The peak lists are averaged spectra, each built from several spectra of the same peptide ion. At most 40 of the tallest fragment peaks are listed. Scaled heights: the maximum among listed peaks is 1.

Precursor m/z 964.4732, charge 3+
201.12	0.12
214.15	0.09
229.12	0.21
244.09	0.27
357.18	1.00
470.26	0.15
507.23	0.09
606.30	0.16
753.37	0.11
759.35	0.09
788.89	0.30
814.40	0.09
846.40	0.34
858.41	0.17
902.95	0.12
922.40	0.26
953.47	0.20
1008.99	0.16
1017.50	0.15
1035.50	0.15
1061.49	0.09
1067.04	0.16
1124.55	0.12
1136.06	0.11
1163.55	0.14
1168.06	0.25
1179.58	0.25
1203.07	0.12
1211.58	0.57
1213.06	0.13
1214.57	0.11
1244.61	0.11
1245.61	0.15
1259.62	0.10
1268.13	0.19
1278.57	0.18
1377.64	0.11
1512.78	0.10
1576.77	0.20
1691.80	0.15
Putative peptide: IDQLSSDVQTLN[Deamidated]AKVDQLSNDVNAM[Oxidation]R (99%)
Mods: deamidation on N12 and oxidation on M25 | Elemental formula: C118H199N35O47S | Calculated monoisotopic mass: 2890.3978 Da | Protein's organism: Escherichia coli | Residues the ladder does not order: I1-D2, Q17-L18, S19-D21, N23-R26
Labelled peaks: 357.18 -> b3, 1211.58 -> y22++, 846.40 -> y15++, 788.89 -> y14++, 244.09 -> internal DQ, 922.40 -> y8, 1179.58 -> y22-CH4SO++, 1168.06 -> y21++, 229.12 -> b2, 1576.77 -> y14, 953.47 -> y17++, 1268.13 -> y23++, 1278.57 -> y11, 858.41 -> y8-CH4SO, 1008.99 -> y18-NH3++, 1067.04 -> y19++, 606.30 -> y5, 1691.80 -> y15, 470.26 -> b4, 1017.50 -> y18++, 1163.55 -> y10, 1124.55 -> y20++, 1203.07 -> y22-NH3++, 201.12 -> a2, 902.95 -> y16++, 1377.64 -> y12, 753.37 -> y13++, 1214.57 -> y11-CH4SO, 1136.06 -> y21-CH4SO++, 1512.78 -> y14-CH4SO, 1259.62 -> y23-NH3++, 814.40 -> y15-CH4SO++, 507.23 -> y4, 759.35 -> b7

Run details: Derived from Escherichia coli. How were the ions fragmented? By HCD.